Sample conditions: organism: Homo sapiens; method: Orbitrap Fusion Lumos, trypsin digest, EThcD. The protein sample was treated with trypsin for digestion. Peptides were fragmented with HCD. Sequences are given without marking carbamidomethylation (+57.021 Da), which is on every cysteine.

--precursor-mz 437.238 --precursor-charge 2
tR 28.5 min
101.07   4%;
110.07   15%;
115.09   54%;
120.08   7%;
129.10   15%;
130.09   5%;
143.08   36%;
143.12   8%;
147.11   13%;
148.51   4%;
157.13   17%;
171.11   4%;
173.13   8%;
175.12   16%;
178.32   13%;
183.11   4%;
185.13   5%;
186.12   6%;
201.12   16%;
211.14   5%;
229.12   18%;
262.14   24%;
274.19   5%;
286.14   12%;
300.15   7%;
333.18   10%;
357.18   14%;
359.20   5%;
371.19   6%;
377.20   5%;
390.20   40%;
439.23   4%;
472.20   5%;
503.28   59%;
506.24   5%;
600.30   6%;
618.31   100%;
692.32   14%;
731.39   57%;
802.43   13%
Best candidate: AAIDLGADK
Match probability: 0.99
Not ruled out: none
PTMs: none | Elemental formula: C37H64N10O14 | Theoretical neutral mass: 872.4603 Da | Matched intensity: 81% | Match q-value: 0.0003 | Neutral mass: 872.461 Da | Residues whose order the peaks leave open: none
Marked peaks:
147.11: y1
262.14: y2
333.18: y3
390.20: y4
503.28: y5
618.31: y6
731.39: y7
802.43: y8
143.08: b2
371.19: b4
129.10: y1-H2O
130.09: y1-NH3
600.30: y6-H2O
115.09: a2
143.12: int(LG-CO)
157.13: int(AI-CO)
171.11: int(LG)
185.13: int(AI)
201.12: int(ID-CO)
229.12: int(ID)
286.14: int(DLG)
300.15: int(AID)
357.18: int(DLGA)